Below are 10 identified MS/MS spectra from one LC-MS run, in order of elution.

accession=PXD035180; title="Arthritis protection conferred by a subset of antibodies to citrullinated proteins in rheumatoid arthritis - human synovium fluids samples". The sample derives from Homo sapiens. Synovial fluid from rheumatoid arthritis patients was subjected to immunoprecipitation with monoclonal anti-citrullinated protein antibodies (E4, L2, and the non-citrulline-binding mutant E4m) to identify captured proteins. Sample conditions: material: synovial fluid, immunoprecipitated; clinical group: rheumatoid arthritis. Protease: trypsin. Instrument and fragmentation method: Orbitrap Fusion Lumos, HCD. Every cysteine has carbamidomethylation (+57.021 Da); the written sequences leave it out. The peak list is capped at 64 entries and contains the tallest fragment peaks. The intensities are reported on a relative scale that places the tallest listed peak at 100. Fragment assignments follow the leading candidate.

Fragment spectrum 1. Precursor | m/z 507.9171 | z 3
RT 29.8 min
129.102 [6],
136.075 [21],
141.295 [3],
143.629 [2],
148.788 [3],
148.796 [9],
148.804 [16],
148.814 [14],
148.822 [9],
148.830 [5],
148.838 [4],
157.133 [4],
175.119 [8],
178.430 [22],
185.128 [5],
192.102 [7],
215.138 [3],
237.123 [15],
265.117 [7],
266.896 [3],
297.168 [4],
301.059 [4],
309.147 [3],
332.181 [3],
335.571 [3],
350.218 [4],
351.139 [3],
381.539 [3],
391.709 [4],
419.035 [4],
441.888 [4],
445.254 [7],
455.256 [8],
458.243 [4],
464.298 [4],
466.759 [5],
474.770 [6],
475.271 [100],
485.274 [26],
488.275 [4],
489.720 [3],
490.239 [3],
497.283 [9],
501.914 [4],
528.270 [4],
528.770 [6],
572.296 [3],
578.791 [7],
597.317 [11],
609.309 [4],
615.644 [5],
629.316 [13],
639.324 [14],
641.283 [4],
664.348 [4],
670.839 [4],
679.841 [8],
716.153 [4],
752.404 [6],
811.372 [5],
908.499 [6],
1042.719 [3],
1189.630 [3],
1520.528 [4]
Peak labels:
136.075: Imm-Y
175.119: y1
237.123: a2
265.117: b2
501.914: precursor-H2O+++
528.270: y9++
528.770: y9++ isotope
578.791: y10++
597.317: y11-CH4SO++
629.316: y11++
670.839: y12-H2O++
679.841: y12++
752.404: y6
908.499: y8
Match: YTTTM[Oxidation]GVNTYKAR
P(correct): 99%

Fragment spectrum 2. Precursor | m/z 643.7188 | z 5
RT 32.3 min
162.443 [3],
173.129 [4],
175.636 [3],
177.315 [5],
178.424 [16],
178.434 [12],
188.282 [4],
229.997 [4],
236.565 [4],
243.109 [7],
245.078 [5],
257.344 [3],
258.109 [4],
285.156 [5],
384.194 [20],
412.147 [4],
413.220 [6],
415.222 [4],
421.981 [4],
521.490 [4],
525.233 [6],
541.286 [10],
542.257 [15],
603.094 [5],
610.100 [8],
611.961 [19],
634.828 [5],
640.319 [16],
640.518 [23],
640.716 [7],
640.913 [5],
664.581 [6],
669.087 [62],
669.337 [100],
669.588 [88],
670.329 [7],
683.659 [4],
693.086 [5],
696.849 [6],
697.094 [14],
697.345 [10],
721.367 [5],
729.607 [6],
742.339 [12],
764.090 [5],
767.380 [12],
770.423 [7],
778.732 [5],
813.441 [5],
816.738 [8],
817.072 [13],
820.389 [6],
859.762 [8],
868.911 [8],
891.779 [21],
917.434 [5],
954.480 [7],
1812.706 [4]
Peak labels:
243.109: internal GGQ
285.156: b3
384.194: y6++
413.220: b4
525.233: b5-NH3
541.286: y4
542.257: b5
611.961: y16+++
640.319: precursor-NH3^5
640.518: precursor-NH3^5 isotope
640.716: precursor-NH3^5 2nd isotope
640.913: precursor-NH3^5 3rd isotope
670.329: y5
721.367: y19+++
742.339: y12++
767.380: y6
778.732: y21+++
816.738: b24+++
817.072: b24+++ isotope
820.389: y14++
868.911: y15++
891.779: y25+++
917.434: y16++
Match: LGNQEPGGQTALKSPPGVCSRDPTPEQTHR
P(correct): 90%

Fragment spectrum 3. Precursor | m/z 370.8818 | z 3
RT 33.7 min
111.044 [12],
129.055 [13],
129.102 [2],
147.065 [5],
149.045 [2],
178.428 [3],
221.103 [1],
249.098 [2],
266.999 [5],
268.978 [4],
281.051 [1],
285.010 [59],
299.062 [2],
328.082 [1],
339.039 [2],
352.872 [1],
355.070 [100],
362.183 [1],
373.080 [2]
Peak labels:
129.102: y1-H2O
221.103: a2
249.098: b2
362.183: b3
Match: [Gln->pyro-Glu]-QHLFVKEVK
P(correct): 90%

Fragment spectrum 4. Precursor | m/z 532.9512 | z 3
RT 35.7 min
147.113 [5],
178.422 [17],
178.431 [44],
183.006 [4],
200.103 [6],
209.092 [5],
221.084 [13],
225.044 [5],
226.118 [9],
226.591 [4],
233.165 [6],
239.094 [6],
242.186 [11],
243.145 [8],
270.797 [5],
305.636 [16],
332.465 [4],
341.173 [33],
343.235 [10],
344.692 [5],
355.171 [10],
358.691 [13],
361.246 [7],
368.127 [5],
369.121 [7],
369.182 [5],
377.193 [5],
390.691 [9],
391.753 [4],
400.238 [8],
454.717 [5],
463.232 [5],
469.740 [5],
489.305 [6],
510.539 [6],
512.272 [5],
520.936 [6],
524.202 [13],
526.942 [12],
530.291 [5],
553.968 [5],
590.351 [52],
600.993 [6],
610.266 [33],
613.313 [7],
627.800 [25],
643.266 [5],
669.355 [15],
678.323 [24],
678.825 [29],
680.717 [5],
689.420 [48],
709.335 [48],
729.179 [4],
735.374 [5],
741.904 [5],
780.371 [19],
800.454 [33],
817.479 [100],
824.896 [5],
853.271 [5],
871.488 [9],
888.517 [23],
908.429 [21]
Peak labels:
147.113: y1
200.103: internal AQ
226.118: b2-NH3
242.186: y2-H2O
243.145: b2
305.636: b5++
343.235: y3-H2O
355.171: b6++
361.246: y3
368.127: internal YGM[Oxidation]
390.691: b7++
400.238: y7-H2O++
454.717: b8++
463.232: b4
489.305: y4
590.351: y5
610.266: b5
689.420: y6
709.335: b6
741.904: y13++
780.371: b7
800.454: y7-NH3
817.479: y7
871.488: y8-NH3
888.517: y8
908.429: b8
Match: NKYGM[Oxidation]VAQVTQTLK
P(correct): 99%

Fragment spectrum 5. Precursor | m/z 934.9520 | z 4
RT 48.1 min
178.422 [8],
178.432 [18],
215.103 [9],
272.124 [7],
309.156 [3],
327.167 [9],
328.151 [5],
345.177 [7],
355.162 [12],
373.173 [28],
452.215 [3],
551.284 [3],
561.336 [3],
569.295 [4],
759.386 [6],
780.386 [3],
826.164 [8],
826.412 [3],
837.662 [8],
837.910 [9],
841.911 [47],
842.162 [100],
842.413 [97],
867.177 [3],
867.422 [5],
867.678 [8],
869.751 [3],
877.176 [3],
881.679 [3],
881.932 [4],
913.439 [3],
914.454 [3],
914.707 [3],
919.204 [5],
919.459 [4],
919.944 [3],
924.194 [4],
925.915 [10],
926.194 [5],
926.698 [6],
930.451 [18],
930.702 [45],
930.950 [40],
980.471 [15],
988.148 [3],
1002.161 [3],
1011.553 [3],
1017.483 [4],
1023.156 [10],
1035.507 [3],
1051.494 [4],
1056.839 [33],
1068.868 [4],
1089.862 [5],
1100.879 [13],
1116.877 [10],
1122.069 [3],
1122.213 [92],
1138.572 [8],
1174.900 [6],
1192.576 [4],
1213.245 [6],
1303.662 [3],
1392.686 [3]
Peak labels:
215.103: b2
272.124: b3
309.156: internal TQP-H2O
327.167: internal TQP
345.177: a4
355.162: b4-H2O
373.173: b4
452.215: b5-H2O
551.284: b6-H2O
561.336: y5
569.295: b6
759.386: y20+++
780.386: b8-H2O
867.177: y31++++
867.422: y31++++ isotope
867.678: y31++++ 2nd isotope
930.451: precursor-H2O++++
930.702: precursor-NH3++++
930.950: precursor-NH3++++ isotope
980.471: y26+++
1011.553: y9
1023.156: y27+++
1056.839: y28+++
1089.862: y29+++
1122.213: y30+++
1138.572: y20++
1174.900: y32+++
1213.245: y33+++
1303.662: y23++
1392.686: y12
Match: VDGTPVTQGM[Oxidation]ETTQPSKQSNNKYM[Oxidation]ASSYLTLTAR
P(correct): 90%

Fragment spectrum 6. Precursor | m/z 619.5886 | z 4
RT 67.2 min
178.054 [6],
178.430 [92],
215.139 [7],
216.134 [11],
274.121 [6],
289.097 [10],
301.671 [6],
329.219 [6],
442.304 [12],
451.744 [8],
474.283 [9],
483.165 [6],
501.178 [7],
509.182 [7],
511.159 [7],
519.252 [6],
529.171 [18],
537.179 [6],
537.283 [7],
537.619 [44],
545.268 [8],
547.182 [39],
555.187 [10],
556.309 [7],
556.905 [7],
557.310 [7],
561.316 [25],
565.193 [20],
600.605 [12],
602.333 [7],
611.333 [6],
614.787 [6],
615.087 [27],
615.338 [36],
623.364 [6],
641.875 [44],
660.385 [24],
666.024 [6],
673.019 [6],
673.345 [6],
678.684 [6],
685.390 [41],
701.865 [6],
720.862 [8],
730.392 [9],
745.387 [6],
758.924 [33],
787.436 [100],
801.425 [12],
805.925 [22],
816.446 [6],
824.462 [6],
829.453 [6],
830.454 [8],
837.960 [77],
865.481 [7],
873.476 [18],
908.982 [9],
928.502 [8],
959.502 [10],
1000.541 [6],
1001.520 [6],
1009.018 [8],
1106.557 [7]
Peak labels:
216.134: b2
274.121: internal IC
289.097: internal CQ
301.671: b5++
329.219: b3
442.304: b4
451.744: b8++
474.283: y3
561.316: y4
602.333: b5
615.087: precursor-H2O++++
615.338: precursor-NH3++++
623.364: internal PRQIQ
641.875: y10++
660.385: y5
678.684: y17+++
685.390: y11++
730.392: b6
758.924: y12++
787.436: y13++
801.425: b7
829.453: y14-NH3++
837.960: y14++
873.476: y15++
928.502: y16-H2O++
959.502: b9
1009.018: y17-NH3++
Match: SKLICQATGFSPRQIQVSWLR
P(correct): 99%

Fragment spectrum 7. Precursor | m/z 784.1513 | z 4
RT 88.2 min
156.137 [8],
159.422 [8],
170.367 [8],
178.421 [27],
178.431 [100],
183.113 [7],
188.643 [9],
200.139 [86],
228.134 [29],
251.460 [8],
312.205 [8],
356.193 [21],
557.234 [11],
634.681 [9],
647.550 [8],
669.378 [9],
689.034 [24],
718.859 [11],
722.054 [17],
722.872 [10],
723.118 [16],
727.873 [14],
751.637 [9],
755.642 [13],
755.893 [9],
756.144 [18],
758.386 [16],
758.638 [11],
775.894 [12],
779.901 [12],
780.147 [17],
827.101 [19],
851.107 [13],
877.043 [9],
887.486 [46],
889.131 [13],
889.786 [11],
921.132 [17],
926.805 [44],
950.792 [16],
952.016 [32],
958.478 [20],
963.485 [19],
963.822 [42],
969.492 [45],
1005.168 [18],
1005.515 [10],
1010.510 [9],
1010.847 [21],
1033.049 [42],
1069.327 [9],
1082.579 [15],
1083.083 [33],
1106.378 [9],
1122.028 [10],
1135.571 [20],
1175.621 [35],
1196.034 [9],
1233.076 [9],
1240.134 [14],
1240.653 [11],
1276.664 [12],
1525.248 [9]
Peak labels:
200.139: a2
228.134: b2
356.193: b3
634.681: y16+++
689.034: y17+++
722.054: y18+++
755.642: y25++++
755.893: y25++++ isotope
756.144: y25++++ 2nd isotope
779.901: precursor-NH3++++
780.147: precursor-NH3++++ isotope
827.101: y20+++
887.486: y15++
926.805: y23+++
969.492: y24+++
1033.049: y17++
1082.579: y18++
1083.083: y18++ isotope
1135.571: y9
1175.621: y19++
1240.134: y20++
Match: NLQNNAEWVYQGAIRQIDDIDVRFQK
P(correct): 90%

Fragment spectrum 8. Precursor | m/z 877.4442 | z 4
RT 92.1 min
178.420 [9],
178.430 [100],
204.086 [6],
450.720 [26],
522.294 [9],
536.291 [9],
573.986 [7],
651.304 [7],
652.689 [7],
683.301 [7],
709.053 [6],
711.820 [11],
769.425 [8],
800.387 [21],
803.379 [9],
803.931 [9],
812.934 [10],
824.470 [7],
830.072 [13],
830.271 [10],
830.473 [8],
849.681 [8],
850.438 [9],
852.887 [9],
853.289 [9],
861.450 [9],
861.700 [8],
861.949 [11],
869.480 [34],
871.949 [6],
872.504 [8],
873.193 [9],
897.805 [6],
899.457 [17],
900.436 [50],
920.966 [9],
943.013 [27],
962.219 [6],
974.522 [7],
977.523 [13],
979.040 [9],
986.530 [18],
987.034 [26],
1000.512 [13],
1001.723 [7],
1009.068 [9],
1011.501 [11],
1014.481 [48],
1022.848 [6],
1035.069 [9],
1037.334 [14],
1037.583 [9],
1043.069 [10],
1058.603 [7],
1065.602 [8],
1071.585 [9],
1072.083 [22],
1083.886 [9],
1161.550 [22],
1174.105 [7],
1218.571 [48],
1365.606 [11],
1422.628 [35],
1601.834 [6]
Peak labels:
522.294: y4
651.304: y11-CH4SO++
683.301: y11++
711.820: y12++
769.425: b13++
800.387: y6
803.931: b14-H2O++
812.934: b14++
861.450: precursor-CH4SO++++
861.700: precursor-CH4SO++++ isotope
861.949: precursor-CH4SO++++ 2nd isotope
869.480: b15++
873.193: precursor-NH3++++
899.457: y7
943.013: b16++
977.523: b17-H2O++
986.530: b17++
987.034: b17++ isotope
1014.481: y8
1043.069: b18++
1071.585: b19++
1072.083: b19++ isotope
1161.550: y9
1218.571: y10
1365.606: y11
1422.628: y12
Match: IQKNVKENIQDNISLFSLGM[Oxidation]GFDVDYDFLK
P(correct): 90%

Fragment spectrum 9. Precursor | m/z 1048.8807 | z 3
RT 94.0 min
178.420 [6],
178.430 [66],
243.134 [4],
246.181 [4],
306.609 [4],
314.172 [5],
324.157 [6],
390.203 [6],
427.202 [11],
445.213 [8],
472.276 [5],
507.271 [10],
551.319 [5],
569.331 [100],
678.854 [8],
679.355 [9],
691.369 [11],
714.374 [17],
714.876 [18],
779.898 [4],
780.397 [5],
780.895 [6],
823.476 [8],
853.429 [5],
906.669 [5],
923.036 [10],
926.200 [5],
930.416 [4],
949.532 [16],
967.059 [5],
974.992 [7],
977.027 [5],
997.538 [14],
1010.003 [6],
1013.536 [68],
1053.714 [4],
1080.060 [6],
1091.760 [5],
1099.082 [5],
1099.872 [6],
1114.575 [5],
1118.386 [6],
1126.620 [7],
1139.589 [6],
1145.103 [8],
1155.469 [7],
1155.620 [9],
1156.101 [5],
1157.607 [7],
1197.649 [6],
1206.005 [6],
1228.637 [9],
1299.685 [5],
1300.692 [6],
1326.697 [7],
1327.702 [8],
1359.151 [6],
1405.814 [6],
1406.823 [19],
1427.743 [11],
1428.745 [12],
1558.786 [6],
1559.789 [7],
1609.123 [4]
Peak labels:
243.134: internal LE
246.181: y2
314.172: internal LEA
324.157: internal PPE
390.203: internal FLE
445.213: internal IPM[Oxidation]S
472.276: y4
507.271: y9++
551.319: y5-H2O
569.331: y5
678.854: b14++
679.355: b14++ isotope
714.374: b15++
714.876: b15++ isotope
779.898: b16++
780.397: b16++ isotope
780.895: b16++ 2nd isotope
853.429: b17++
949.532: y9-CH4SO
1010.003: b20++
1013.536: y9
1126.620: y10
1139.589: b11-H2O
1157.607: b11
1197.649: y11
1228.637: b12
1299.685: b13
1300.692: b13 isotope
1326.697: y12
1327.702: y12 isotope
1427.743: b15
1428.745: b15 isotope
1558.786: b16
1559.789: b16 isotope
Match: AVLTIDEKGTEAAGAMFLEAIPM[Oxidation]SIPPEVK
P(correct): 90%

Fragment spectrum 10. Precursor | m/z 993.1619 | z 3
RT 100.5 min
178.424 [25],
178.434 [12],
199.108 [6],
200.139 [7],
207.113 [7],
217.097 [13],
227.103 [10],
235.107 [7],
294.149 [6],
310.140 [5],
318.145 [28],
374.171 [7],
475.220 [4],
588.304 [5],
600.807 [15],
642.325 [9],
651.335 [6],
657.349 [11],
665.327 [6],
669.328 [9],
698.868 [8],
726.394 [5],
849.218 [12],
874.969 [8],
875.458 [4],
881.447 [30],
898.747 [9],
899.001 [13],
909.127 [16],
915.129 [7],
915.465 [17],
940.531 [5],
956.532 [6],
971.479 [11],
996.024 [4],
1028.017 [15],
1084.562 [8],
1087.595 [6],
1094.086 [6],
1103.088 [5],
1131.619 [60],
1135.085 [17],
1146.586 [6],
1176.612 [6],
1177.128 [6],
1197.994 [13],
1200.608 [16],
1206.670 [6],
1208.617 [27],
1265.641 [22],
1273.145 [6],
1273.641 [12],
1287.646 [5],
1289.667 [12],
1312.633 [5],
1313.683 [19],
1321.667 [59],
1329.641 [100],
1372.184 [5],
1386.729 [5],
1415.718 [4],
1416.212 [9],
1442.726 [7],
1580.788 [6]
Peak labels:
199.108: internal TP
207.113: a2
217.097: b2-H2O
227.103: internal PE
235.107: b2
294.149: y2
318.145: b3-H2O
374.171: internal PEF
475.220: internal TPEF
588.304: internal PEFTI
665.327: y11++
669.328: y5
881.447: y22+++
915.129: y23+++
915.465: y23+++ isotope
971.479: y16++
996.024: y17-CH4SO++
1028.017: y17++
1084.562: y18++
1103.088: y19-CH4SO++
1135.085: y19++
1208.617: y20++
1265.641: y11-CH4SO
1273.145: y21++
1273.641: y21++ isotope
1289.667: y22-CH4SO++
1321.667: y22++
1329.641: y11
1372.184: y23++
1415.718: y24++
1416.212: y24++ isotope
1442.726: y12
Match: FSTPEFTILNTFHIPSFTIDFVEM[Oxidation]K
P(correct): 99%